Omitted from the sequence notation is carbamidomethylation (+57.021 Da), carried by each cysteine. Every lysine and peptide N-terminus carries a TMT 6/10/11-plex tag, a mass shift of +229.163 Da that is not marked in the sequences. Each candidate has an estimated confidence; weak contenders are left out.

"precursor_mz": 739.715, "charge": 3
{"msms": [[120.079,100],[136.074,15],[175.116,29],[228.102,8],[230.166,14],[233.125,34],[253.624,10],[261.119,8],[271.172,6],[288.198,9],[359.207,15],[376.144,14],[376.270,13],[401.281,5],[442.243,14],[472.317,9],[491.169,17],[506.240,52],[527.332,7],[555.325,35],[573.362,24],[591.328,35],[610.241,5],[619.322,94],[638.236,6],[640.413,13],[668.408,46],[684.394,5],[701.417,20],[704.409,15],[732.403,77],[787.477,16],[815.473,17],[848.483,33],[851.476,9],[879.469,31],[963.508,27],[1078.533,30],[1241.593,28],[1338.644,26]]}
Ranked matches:
1. EM(ox)LLFPYDDFQTAILR (0.90)
Modifications: oxidation on M2
Theoretical neutral mass: 2216.1390 Da
Intensity explained: 93%
Taxon: Mus musculus
Measured neutral mass: 2216.123 Da
What each peak is: 120.079 is imm. F, 136.074 is imm. Y, 175.116 is y1, 230.166 is tag ion, 233.125 is internal PY-28, 261.119 is internal PY, 271.172 is y2-17, 288.198 is y2, 359.207 is b1, 376.144 is internal PYD, 401.281 is y3, 442.243 is b2-64, 472.317 is y4, 491.169 is internal PYDD, 506.240 is b2, 555.325 is b3-64, 573.362 is y5, 591.328 is a3, 619.322 is b3, 638.236 is internal PYDDF, 668.408 is b4-64, 684.394 is y6-17, 701.417 is y6, 704.409 is a4, 732.403 is b4, 815.473 is b5-64, 848.483 is y7, 851.476 is a5, 879.469 is b5, 963.508 is y8, 1078.533 is y9, 1241.593 is y10, 1338.644 is y11

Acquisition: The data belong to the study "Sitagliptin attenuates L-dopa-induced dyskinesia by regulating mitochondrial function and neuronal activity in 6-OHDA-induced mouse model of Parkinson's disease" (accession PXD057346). Sampled organism(s): Mus musculus. The protease here was trypsin. The spectra come from Orbitrap Exploris 240, and fragmentation was by HCD.